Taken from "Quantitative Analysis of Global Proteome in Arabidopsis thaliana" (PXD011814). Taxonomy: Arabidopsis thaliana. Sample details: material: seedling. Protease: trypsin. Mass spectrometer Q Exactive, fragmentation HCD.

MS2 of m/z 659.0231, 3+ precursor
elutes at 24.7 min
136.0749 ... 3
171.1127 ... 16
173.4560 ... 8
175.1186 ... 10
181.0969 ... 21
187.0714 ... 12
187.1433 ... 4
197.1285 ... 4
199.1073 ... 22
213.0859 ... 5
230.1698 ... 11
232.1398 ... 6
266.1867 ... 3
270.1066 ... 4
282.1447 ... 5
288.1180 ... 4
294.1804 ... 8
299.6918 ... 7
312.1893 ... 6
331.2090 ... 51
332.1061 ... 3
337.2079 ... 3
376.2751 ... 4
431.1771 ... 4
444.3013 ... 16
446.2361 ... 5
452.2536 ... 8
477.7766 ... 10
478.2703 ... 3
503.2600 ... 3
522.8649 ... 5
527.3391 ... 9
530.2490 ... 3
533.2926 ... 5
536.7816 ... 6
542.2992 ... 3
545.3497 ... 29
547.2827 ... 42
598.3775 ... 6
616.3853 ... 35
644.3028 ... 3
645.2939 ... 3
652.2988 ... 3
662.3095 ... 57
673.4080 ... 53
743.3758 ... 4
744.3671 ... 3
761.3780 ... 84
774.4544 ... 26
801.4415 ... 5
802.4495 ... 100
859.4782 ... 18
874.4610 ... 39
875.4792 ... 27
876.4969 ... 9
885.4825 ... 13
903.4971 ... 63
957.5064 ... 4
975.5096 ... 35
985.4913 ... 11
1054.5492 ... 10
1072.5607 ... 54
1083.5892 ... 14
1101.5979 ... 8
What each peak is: 802.4495: b6 | 761.3780: y7 | 903.4971: b7 | 662.3095: y6 | 1072.5607: y10 | 673.4080: b5 | 331.2090: y3 | 547.2827: y5 | 874.4610: y8 | 975.5096: y9 | 616.3853: b4 | 545.3497: b3 | 774.4544: a6 | 199.1073: int TP | 181.0969: int TP-H2O | 444.3013: b2 | 171.1127: int TP-CO | 1083.5892: b9-H2O | 885.4825: b7-H2O | 187.0714: int GE | 230.1698: intact tag | 1054.5492: y10-H2O | 175.1186: y1 | 527.3391: b3-H2O | 294.1804: int PTI-H2O | 1101.5979: b9 | 598.3775: b4-H2O | 232.1398: y2 | 312.1893: int PTI | 536.7816: y10(2+) | 446.2361: y4 | 431.1771: int VDTD | 270.1066: int GET-H2O | 957.5064: y9-H2O | 288.1180: int GET | 332.1061: int DTD | 644.3028: y6-H2O
Peptide: [TMT6plex]-TLTAGETPTIVDTDVGR [high, 99%]
Modified residues: a TMT 6/10/11-plex tag on the N-terminus
Elemental formula: C81[13C]4H144N21[15N]O31
Calculated mass: 1974.0472 Da
Mass error: +0.1 ppm
Matched intensity: 84%
Backbone bonds with an ion: 15 of 16
Residues the ladder does not order: T1-L2